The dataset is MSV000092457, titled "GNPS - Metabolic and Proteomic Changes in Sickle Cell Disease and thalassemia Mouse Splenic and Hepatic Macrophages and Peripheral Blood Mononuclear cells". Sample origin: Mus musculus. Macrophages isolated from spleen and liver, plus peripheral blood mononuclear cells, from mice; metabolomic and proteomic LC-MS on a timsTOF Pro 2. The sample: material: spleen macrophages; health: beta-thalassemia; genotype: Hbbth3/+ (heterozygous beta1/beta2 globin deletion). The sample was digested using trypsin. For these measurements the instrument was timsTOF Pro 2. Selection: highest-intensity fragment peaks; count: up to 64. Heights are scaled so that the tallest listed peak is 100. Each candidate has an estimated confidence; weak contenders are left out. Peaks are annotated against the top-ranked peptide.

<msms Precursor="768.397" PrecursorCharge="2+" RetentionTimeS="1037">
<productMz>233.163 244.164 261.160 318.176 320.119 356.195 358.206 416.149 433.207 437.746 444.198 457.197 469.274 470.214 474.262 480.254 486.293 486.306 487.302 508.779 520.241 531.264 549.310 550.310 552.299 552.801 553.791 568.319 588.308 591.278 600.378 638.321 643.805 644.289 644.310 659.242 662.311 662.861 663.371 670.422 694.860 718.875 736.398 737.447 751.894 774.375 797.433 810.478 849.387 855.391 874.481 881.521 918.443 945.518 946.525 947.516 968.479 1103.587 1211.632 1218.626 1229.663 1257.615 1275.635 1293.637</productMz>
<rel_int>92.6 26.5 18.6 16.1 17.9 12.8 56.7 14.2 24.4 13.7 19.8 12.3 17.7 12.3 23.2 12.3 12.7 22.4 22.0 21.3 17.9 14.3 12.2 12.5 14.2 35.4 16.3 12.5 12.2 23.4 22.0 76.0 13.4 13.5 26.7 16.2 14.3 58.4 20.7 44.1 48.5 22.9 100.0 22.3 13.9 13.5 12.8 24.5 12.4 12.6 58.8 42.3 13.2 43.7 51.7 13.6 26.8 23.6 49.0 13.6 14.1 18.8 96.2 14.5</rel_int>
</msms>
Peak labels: y2 +PK (244.16); y3 +N (358.21); y4 +K (486.31); y6 +AI (670.42); y8 +GM(+15.99) (874.48); y8^2+ (437.75); y9 +A (945.52); y10^2+ +A (508.78); y11 +S (1103.59); y11^2+ (552.30); y12 +D (1218.63); y13 +G (1275.64); y13^2+ (638.32); y14^2+ +L (694.86); b2 +FL (261.16); b3 +G (318.18); b4 +D (433.21); b5 +S (520.24); b6 +A (591.28); b7 +A (662.31); y4-17 (469.27); y8-64 (810.48); y9-64 (881.52); y13-64 (1211.63); y13-18 (1257.62); y14-64^2+ (662.86); b7-18 (644.31); a2 (233.16); precursor-64^2+ (736.40); y9 M+1 (946.53)
ID: FLGDSAAGM(+15.99)AIKNPK [99%]
Modifications: oxidation on M9; Monoisotopic mass: 1534.7814 Da; Matched intensity: 68%; Source protein: Hypoxia up-regulated protein 1 (Hyou1, Q9JKR6); Protein's organism: Mus musculus